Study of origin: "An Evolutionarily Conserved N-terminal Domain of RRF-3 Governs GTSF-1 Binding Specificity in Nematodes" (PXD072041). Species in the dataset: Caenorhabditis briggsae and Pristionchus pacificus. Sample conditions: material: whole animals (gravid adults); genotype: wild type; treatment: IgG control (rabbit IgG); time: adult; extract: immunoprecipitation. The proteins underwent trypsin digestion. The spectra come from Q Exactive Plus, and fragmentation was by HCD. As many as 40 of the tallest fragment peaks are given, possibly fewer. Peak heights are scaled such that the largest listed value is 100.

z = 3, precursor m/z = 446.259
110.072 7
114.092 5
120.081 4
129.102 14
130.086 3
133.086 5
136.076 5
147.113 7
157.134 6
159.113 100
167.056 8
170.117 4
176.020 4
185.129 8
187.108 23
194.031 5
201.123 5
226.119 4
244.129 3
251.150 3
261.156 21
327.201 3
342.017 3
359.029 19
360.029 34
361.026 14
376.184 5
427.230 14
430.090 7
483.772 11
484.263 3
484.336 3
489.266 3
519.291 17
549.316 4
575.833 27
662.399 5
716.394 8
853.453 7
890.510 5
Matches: {"SVIALHNLIDNK": 0.99}
Elemental formula: C59H101N17O18; Calculated mass: 1335.7510 Da; Intensity explained: 66%; Precursor neutral mass: 1335.755 Da
Fragment assignments:
110.07 Imm-H
129.10 y1-H2O
130.09 y1-NH3
147.11 y1
157.13 int(IA-CO)
159.11 a2
185.13 int(IA)
187.11 b2
244.13 y2-NH3
251.15 int(LH)
261.16 y2
376.18 y3
427.23 y7++
483.77 y8++
489.27 y4
519.29 y9++
575.83 y10++
716.39 y6
853.45 y7